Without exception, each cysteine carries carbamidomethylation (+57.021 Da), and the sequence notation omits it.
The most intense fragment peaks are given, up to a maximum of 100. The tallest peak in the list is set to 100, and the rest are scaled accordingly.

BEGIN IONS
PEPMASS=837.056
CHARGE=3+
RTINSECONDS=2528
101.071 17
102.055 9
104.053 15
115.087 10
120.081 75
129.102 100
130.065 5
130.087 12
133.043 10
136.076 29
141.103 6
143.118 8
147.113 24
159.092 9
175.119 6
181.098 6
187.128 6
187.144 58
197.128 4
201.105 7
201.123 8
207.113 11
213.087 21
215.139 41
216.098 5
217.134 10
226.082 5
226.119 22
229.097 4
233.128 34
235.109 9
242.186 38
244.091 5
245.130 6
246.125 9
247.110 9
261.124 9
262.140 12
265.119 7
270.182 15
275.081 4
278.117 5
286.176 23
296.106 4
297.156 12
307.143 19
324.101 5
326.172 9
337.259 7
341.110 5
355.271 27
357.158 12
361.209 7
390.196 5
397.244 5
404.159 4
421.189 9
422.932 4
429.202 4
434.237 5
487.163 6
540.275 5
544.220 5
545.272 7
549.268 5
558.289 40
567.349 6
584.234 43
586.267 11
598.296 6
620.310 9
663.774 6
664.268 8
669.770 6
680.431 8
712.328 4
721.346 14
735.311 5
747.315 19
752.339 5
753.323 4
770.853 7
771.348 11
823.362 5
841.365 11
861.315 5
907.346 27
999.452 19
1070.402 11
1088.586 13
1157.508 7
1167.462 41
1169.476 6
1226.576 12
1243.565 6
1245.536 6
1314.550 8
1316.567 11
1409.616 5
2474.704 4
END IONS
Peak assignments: 147.113: y_1, 307.143: y_2, 421.189: y_3, 747.315: y_5, 907.346: y_6, 1070.402: y_7, 1167.462: y_8, 584.234: y_8++, 242.186: b_2, 355.271: b_3, 567.349: b_5, 680.431: b_6, 129.102: y_1-H2O, 130.087: y_1-NH3, 404.159: y_3-NH3, 337.259: b_3-H2O, 326.172: internal IPD, 487.163: internal YCY, 102.055: immonium E, 120.081: immonium F, 133.043: immonium C(cam), 136.076: immonium Y
Top hit: LKIPDIGTNNEFPYCYYNCK
Confidence: 99%
Other contenders: none
Bond coverage: 11 of 19
Source protein: Olfactomedin-4 (si:ch211-194m7.8, A0A1S3KM81)
Residues: 311-330
Protein's organism: Salmo salar
Order not shown by the fragments: L1-K2, P4-D5, G7-F12

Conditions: The sample was obtained from Salmo salar. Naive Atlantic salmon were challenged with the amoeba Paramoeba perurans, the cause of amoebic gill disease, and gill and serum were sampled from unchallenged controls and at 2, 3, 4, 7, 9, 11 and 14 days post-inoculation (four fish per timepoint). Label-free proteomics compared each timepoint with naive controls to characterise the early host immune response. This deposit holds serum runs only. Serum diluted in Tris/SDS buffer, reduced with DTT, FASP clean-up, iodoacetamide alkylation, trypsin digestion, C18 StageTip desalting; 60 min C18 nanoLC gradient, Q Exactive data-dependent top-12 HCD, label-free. Sample conditions: material: blood serum. Proteins were proteolysed with trypsin. Acquisition: HCD on Q Exactive.